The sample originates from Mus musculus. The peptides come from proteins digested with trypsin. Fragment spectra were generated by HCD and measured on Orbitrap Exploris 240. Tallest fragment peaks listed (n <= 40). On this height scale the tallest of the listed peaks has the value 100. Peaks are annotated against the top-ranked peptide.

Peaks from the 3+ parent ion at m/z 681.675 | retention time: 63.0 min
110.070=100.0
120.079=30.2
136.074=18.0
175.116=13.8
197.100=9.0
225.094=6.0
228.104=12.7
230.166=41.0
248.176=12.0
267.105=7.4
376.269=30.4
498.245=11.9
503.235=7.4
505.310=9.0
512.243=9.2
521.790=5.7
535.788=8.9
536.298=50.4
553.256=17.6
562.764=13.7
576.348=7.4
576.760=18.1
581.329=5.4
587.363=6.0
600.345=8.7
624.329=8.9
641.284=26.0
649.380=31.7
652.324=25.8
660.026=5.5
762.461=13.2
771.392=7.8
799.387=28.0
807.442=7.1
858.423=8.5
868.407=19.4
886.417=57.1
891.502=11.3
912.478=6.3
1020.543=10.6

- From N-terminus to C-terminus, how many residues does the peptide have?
  12 residues in total.

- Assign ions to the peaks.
  Imm-H at 110.070; b5+ at 886.417; y2+ at 536.298; whole tag at 230.166; y3+ at 649.380; y1+ at 376.269; Imm-F at 120.079; b4+ at 799.387; b8++ at 641.284; b3+ at 652.324; b5-H2O+ at 868.407; b7++ at 576.760; Imm-Y at 136.074; b2+ at 553.256; y4+ at 762.461; y5+ at 891.502; y6+ at 1020.543; b6++ at 512.243; int(SH-CO) at 197.100; a3+ at 624.329; a5+ at 858.423; a4+ at 771.392; int(HE) at 267.105; b6-H2O++ at 503.235; int(SH) at 225.094

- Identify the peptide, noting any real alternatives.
  [TMT6plex]-YC[Carbamidomethyl]VFSHEELIC[Carbamidomethyl]K[TMT6plex] 0.99

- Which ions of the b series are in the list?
  b2, b3, b4, b5, b6, b7 and b8.

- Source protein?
  Lysine-specific demethylase 5C (Kdm5c, P41230), residues 639 to 650; the same sequence is also encoded elsewhere (other genes: 1).